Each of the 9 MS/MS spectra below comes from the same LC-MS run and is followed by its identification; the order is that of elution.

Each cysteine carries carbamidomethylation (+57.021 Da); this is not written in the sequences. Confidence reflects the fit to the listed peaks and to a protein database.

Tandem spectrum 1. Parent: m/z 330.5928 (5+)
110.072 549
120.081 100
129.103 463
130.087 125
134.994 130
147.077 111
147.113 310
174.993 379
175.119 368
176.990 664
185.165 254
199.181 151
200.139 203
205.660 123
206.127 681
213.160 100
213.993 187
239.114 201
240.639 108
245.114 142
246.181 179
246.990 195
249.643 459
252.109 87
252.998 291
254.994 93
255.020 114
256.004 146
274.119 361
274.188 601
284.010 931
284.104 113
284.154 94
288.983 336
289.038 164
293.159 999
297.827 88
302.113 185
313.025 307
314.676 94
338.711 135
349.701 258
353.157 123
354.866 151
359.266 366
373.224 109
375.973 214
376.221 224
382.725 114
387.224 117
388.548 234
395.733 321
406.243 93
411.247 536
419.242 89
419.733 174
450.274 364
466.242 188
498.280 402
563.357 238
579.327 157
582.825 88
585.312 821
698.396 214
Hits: {"MKLLTHNLLSSHVR": "99%"}
Mass error: +2.0 ppm
Explained intensity: 44%
Marked peaks: 110.072 is imm H; 175.119 is y1; 206.127 is y3++; 239.114 is int(TH); 240.639 is y4-H2O++; 249.643 is y4++; 252.109 is int(HN); 274.188 is y2; 284.154 is y5-H2O++; 293.159 is y5++; 349.701 is y6++; 353.157 is int(THN); 354.866 is y9+++; 373.224 is b3; 388.548 is y10+++; 406.243 is y7++; 411.247 is y3; 419.733 is b7++; 466.242 is int(LTHN); 498.280 is y4; 585.312 is y5; 698.396 is y6

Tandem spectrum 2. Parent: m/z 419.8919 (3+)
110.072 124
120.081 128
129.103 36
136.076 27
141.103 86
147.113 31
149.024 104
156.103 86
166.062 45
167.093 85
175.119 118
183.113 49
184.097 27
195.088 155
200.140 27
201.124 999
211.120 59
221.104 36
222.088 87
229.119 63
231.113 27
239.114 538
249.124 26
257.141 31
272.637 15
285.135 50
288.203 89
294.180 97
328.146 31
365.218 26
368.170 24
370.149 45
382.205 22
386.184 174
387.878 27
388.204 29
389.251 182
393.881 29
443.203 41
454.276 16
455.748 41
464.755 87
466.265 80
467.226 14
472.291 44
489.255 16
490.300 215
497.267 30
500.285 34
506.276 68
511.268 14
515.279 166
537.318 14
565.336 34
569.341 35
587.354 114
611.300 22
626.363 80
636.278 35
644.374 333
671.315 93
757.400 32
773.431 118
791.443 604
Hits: {"N(deam)ITHFGPTTLR": "99%"}
Mass error: +2.0 ppm
Explained intensity: 77%
Marked peaks: 110.072 is imm H; 120.081 is imm F; 175.119 is y1; 201.124 is a2; 211.120 is int(TH-CO); 221.104 is int(TH-H2O); 229.119 is b2; 239.114 is int(TH); 257.141 is int(HF-CO); 285.135 is int(HF); 288.203 is y2; 294.180 is y5++; 368.170 is int(THF-H2O); 386.184 is int(THF); 389.251 is y3; 443.203 is int(THFG); 455.748 is y8-H2O++; 464.755 is y8++; 467.226 is b4; 472.291 is y4-H2O; 490.300 is y4; 506.276 is y9-H2O++; 515.279 is y9++; 569.341 is y5-H2O; 587.354 is y5; 626.363 is y6-H2O; 644.374 is y6; 671.315 is b6; 773.431 is y7-H2O; 791.443 is y7

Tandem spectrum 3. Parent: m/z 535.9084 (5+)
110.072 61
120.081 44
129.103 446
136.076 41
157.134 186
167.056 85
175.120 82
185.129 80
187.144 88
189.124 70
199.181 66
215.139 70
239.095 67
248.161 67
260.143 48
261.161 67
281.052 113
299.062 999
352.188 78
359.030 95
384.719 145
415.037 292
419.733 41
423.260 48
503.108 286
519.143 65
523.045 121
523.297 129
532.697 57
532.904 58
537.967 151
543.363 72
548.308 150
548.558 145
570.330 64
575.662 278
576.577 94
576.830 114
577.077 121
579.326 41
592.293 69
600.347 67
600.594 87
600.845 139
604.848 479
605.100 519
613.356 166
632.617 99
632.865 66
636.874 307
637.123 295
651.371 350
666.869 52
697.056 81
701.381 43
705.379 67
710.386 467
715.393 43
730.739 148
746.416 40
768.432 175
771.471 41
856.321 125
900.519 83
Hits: {"MKLLTHNLLSSHVRGVGSRGFPLR": "90%"}
Mass error: +3.4 ppm
Explained intensity: 19%
Marked peaks: 110.072 is imm H; 120.081 is imm F; 175.120 is y1; 260.143 is b2; 419.733 is b7++; 523.297 is y10++; 537.967 is y15+++; 570.330 is b5-NH3; 575.662 is y16+++; 613.356 is y17+++; 651.371 is y18+++; 697.056 is y19+++; 730.739 is y20+++; 768.432 is y21+++

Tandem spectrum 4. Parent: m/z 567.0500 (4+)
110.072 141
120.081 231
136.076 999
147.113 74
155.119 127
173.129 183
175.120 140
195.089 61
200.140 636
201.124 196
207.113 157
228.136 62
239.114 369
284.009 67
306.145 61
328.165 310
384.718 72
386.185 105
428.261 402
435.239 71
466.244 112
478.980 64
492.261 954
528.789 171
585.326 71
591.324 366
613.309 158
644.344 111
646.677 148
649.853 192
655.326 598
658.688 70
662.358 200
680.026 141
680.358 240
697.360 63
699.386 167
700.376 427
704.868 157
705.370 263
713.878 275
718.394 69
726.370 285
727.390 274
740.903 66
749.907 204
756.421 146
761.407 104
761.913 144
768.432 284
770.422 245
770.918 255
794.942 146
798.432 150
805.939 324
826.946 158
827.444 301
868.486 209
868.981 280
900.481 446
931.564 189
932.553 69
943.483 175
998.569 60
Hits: {"NITHFGPTTLRSTLAYGM(ox)LR": "99%"}
Mass error: -1.2 ppm
Explained intensity: 73%
Marked peaks: 110.072 is imm H; 120.081 is imm F; 136.076 is imm Y; 175.120 is y1; 200.140 is a2; 228.136 is b2; 239.114 is int(TH); 328.165 is y5++; 386.185 is int(THF); 428.261 is y4-CH4SO; 435.239 is y3; 466.244 is b4; 492.261 is y4; 591.324 is y5-CH4SO; 613.309 is b5; 655.326 is y5; 680.026 is y18+++; 680.358 is y18+++ isotope; 699.386 is y12++; 704.868 is b13-H2O++; 705.370 is b13-NH3++; 713.878 is b13++; 726.370 is y6; 740.903 is y13-H2O++; 749.907 is y13++; 761.407 is b14-H2O++; 761.913 is b14-NH3++; 770.422 is b14++; 770.918 is b14++ isotope; 794.942 is y15-CH4SO++; 798.432 is y14++; 805.939 is b15++; 826.946 is y15++; 827.444 is y15++ isotope; 868.486 is y16-CH4SO++; 868.981 is y16-CH4SO++ isotope; 900.481 is y16++

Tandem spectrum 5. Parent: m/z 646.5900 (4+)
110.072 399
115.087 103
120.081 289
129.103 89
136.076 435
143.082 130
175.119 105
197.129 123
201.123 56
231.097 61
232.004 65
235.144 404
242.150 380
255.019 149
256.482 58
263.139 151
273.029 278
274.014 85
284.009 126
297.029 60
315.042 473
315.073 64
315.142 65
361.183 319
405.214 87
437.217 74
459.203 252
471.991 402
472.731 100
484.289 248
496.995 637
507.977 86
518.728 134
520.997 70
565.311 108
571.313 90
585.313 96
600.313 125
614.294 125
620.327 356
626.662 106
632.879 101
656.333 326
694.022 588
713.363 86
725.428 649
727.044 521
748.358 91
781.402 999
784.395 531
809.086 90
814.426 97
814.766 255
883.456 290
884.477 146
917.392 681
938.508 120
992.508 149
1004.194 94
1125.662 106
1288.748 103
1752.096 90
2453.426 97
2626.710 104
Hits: {"AAVYVLIRTPQAFVHPSEQDGER": "90%"}
Mass error: +2.6 ppm
Explained intensity: 48%
Marked peaks: 110.072 is imm H; 115.087 is a2; 120.081 is imm F; 136.076 is imm Y; 143.082 is b2; 175.119 is y1; 235.144 is int(VY-CO); 242.150 is b3; 263.139 is int(VY); 361.183 is y3; 405.214 is b4; 459.203 is y8++; 518.728 is y9-H2O++; 656.333 is y17+++; 694.022 is y18+++; 727.044 is y19+++; 781.402 is y20+++; 814.426 is y21+++; 814.766 is y21+++ isotope; 917.392 is y8

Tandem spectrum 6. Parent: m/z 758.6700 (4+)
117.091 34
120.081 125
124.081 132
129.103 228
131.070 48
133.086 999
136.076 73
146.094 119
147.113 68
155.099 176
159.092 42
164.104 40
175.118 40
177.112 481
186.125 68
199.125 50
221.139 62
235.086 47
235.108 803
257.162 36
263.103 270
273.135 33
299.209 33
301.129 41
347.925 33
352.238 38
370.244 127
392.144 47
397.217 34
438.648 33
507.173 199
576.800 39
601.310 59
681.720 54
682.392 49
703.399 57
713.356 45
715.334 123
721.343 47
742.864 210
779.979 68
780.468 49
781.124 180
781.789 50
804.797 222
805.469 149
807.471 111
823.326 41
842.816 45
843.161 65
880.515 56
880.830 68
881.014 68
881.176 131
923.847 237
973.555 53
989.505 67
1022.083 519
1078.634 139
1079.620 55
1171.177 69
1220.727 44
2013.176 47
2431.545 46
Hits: {"DFEDLAGKLPWSNPLKVWKINASFKK": "99%"}
Mass error: +5.9 ppm
Explained intensity: 51%
Marked peaks: 120.081 is imm F; 129.103 is y1-H2O; 147.113 is y1; 159.092 is imm W; 186.125 is int(GK); 235.108 is a2; 257.162 is int(AGK); 263.103 is b2; 299.209 is int(GKL); 370.244 is int(LAGK); 392.144 is b3; 507.173 is b4; 681.720 is y17+++; 779.979 is y13++; 781.124 is y20+++; 804.797 is y21+++; 807.471 is y7; 880.515 is y15++; 880.830 is y23+++; 881.014 is y15++ isotope; 923.847 is y24+++; 973.555 is y16++; 989.505 is b9; 1022.083 is y17++; 1078.634 is y18++; 1171.177 is y20++; 1220.727 is y10

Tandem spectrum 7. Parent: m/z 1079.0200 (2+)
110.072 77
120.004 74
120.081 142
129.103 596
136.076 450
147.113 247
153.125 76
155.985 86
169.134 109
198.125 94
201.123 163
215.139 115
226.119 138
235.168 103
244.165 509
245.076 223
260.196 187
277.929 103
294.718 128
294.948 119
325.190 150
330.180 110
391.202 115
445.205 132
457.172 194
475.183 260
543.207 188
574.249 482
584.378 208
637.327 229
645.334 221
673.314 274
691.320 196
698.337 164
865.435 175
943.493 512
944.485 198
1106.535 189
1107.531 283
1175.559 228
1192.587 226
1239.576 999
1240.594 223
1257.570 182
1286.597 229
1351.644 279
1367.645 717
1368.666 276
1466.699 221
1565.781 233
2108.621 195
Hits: {"EDFTVVVQPFFENVDM(ox)PK": "90%"}
Mass error: +5.5 ppm
Explained intensity: 45%
Marked peaks: 120.081 is imm F; 129.103 is y1-H2O; 147.113 is y1; 244.165 is y2; 245.076 is b2; 325.190 is int(VQP); 391.202 is y3; 475.183 is b4-H2O; 574.249 is b5-H2O; 673.314 is b6-H2O; 691.320 is b6; 1239.576 is y10; 1367.645 is y11; 1466.699 is y12; 1565.781 is y13

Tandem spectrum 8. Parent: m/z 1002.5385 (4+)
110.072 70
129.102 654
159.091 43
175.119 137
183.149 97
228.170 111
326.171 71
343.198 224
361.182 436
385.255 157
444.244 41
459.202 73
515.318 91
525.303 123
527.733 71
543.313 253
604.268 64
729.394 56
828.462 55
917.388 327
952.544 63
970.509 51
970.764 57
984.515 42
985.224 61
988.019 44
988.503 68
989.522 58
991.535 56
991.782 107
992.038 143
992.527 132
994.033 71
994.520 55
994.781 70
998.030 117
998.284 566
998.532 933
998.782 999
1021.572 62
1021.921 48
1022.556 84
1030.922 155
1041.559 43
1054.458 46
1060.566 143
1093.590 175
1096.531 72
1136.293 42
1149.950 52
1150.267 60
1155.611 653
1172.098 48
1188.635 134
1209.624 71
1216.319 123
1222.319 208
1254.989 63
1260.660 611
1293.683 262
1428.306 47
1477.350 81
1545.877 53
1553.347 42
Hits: {"KVDTVWVNVGGLRAAVYVLIRTPQAFVHPSEQDGER": "90%"}
Mass error: +1.8 ppm
Explained intensity: 76%
Marked peaks: 110.072 is imm H; 159.091 is imm W; 175.119 is y1; 228.170 is b2; 326.171 is b3-NH3; 343.198 is b3; 361.182 is y3; 444.244 is b4; 459.202 is y8++; 515.318 is a5; 525.303 is b5-H2O; 527.733 is y9++; 543.313 is b5; 604.268 is y5; 729.394 is b6; 828.462 is b7; 917.388 is y8; 970.509 is y26+++; 985.224 is b27+++; 989.522 is y27+++; 998.030 is prec-H2O++++; 998.284 is prec-NH3++++; 998.532 is prec-NH3++++ isotope; 998.782 is prec-NH3++++ 2nd isotope; 1022.556 is y28+++; 1030.922 is b28+++; 1041.559 is b9; 1054.458 is y9; 1060.566 is y29+++; 1093.590 is y30+++; 1155.611 is b11; 1188.635 is y32+++; 1216.319 is b33+++; 1222.319 is y33+++; 1260.660 is y34+++; 1293.683 is y35+++; 1477.350 is b27++; 1545.877 is b28++

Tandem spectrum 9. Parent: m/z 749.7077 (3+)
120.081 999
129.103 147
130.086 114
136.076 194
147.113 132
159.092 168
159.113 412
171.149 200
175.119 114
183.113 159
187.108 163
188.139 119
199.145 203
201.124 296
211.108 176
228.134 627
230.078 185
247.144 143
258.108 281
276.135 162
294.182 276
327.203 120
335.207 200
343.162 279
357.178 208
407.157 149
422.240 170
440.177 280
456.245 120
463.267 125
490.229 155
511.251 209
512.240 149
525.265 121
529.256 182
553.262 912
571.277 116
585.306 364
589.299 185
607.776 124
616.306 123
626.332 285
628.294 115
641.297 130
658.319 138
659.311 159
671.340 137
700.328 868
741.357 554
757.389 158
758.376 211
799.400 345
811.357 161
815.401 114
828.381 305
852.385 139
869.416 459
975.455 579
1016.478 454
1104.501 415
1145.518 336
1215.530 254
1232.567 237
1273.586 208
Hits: {"(ac)-SVDNLFVVVQEFQDYQFK": "98%"}
Mass error: +5.2 ppm
Explained intensity: 63%
Marked peaks: 120.081 is imm F; 129.103 is y1-H2O; 130.086 is y1-NH3; 136.076 is imm Y; 147.113 is y1; 171.149 is int(VV-CO); 199.145 is int(VV); 201.124 is a2; 211.108 is b2-H2O; 228.134 is int(NL); 230.078 is int(DN); 247.144 is int(FV); 258.108 is int(QE); 276.135 is int(FQ); 294.182 is y2; 327.203 is int(VVQ); 343.162 is int(DNL); 357.178 is int(VQE); 407.157 is int(QDY); 422.240 is y3; 440.177 is b4-H2O; 456.245 is int(VVQE); 490.229 is int(DNLF); 553.262 is b5-H2O; 571.277 is b5; 585.306 is y4; 607.776 is y9-H2O++; 700.328 is y5; 799.400 is b7-H2O; 811.357 is y6-NH3; 828.381 is y6; 975.455 is y7; 1104.501 is y8; 1215.530 is y9-NH3; 1232.567 is y9

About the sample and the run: The material is from Homo sapiens. Enzyme: trypsin. Note that fragmentation was by HCD.